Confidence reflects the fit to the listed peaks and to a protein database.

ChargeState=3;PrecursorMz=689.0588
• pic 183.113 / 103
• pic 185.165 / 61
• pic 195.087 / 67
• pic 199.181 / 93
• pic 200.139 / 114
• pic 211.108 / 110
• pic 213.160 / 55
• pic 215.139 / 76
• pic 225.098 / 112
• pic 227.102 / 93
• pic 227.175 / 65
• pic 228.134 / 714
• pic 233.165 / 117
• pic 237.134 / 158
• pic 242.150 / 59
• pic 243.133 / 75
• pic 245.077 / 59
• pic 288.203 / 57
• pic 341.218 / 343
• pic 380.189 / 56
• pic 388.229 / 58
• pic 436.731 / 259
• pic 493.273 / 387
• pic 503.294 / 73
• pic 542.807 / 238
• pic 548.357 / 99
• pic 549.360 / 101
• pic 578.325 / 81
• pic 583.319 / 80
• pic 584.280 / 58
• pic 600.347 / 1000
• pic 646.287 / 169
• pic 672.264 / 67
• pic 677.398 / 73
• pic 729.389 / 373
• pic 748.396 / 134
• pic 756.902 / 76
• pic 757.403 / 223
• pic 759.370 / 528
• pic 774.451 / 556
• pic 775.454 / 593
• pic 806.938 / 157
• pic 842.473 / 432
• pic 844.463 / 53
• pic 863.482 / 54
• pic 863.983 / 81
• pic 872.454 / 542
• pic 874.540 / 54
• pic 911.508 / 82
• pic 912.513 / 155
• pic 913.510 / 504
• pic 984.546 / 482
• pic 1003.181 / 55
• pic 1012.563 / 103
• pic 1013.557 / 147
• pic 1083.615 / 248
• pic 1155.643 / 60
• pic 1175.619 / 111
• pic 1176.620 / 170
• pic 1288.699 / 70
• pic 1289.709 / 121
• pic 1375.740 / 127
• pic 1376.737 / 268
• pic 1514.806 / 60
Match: LNLIVHSLYTHPEIFLR (prob. 0.99)
PTMs: none | Formula: C98H153N25O24 | Monoisotopic mass: 2064.1520 Da | Mass error: +1.2 ppm | Bonds covered: 12 of 16 | Residues the ladder does not order: L1-N2, I4-V5, I14-F15, L16-R17
Matched peaks: 288.203 y2 | 548.357 y4 | 677.398 y5 | 774.451 y6 | 911.508 y7 | 1012.563 y8 | 1175.619 y9 | 1288.699 y10 | 1375.740 y11 | 756.902 y12++ | 228.134 b2 | 341.218 b3 | 211.108 b2-NH3 | 806.938 b14-H2O++ | 200.139 a2

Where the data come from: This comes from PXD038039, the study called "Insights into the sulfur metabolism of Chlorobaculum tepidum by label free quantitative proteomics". The material is from Chlorobaculum tepidum TLS. The sample: material: whole cell lysate; time: 40 hours post incubation. The protease here was trypsin. Precursor fragmentation: HCD.